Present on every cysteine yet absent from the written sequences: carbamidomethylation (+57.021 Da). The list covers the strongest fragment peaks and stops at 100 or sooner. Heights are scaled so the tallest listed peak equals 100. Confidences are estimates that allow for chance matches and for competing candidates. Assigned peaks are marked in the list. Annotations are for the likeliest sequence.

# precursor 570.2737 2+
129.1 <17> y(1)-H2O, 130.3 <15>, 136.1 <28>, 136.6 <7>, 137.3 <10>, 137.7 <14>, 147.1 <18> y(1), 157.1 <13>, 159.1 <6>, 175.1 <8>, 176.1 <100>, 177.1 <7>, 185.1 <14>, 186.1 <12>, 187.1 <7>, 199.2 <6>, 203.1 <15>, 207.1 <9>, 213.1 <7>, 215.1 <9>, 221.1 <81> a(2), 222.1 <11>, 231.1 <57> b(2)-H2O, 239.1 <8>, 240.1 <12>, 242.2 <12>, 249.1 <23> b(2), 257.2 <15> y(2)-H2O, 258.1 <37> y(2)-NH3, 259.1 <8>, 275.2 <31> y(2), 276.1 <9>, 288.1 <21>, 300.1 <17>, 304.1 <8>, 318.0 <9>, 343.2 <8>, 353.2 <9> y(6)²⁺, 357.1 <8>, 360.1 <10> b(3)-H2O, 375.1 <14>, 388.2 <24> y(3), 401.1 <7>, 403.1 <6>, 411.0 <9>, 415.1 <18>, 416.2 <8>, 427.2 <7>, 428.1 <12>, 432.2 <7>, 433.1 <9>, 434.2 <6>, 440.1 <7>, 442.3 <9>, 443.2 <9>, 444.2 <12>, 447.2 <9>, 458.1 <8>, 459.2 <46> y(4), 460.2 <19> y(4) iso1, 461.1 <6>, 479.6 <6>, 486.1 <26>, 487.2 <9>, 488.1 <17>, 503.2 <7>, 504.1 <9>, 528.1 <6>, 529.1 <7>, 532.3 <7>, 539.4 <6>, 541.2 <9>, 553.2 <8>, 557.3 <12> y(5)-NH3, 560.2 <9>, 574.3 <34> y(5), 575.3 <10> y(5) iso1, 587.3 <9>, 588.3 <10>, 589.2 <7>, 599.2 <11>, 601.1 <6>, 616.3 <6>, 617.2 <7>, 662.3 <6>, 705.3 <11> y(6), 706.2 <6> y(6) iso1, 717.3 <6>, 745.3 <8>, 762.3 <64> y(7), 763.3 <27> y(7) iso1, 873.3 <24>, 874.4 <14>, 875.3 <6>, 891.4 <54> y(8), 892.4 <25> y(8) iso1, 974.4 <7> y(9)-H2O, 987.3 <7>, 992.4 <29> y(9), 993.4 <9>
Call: FTEGMDALQK
Reliability: almost certain
Next best: none close
Modifications: none
Calculated monoisotopic mass: 1138.5329 Da
Bond coverage: 9 of 9
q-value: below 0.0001
Protein match: Beta-ketoacyl synthase (Tery_3819, Q10Y11)
Protein's organism: Trichodesmium erythraeum
Precursor neutral mass: 1138.533 Da
Stretches of unproven order: none

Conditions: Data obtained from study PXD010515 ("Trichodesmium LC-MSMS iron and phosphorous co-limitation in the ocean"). In terms of species, the sample is from Trichodesmium erythraeum IMS101. Peptides were produced with trypsin as the protease. These spectra were measured on Orbitrap Fusion. The fragment scans are low resolution (about ±0.5 m/z).